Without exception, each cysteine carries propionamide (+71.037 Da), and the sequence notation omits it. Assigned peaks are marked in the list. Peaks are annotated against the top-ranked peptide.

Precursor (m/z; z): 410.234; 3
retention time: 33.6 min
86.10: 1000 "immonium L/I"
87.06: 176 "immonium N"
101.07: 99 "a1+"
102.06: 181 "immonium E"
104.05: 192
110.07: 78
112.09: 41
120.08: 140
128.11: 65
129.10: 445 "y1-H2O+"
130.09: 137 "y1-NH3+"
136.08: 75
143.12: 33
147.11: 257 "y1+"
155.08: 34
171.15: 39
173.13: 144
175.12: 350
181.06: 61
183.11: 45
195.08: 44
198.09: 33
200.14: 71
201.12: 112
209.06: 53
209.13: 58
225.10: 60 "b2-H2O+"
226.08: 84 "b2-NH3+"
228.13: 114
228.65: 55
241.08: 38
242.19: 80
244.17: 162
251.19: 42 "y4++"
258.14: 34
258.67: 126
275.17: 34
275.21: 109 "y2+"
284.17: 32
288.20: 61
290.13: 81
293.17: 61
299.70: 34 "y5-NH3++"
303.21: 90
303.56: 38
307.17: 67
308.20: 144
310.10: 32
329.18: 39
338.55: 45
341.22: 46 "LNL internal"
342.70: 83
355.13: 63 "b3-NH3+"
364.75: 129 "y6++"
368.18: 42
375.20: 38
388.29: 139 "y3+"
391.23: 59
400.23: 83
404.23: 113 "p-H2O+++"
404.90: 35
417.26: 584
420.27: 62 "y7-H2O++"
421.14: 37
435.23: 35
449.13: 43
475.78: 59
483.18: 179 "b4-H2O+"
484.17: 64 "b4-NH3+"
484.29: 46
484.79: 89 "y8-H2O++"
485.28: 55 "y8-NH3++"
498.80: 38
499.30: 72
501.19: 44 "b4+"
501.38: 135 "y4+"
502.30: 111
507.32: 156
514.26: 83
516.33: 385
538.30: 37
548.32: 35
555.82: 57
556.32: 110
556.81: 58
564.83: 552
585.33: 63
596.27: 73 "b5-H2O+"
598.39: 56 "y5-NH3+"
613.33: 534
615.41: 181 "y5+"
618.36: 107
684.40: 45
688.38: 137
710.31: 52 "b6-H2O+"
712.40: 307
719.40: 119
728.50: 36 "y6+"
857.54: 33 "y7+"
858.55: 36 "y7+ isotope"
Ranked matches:
- QNEELNLLKK (0.99)
Modifications: none
Formula: C53H93N15O18
Calculated monoisotopic mass: 1227.6823 Da
Intensity explained: 37%
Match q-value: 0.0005

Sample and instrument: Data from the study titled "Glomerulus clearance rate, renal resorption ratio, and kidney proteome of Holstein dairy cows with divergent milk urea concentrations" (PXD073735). The origin of the sample is Bos taurus. Recorded for this sample: strain: German Holstein; material: kidney cortex and medulla; medium: total mixed ration, 15% crude protein. Proteolysis: trypsin. Instrument for these spectra: Q Exactive HF.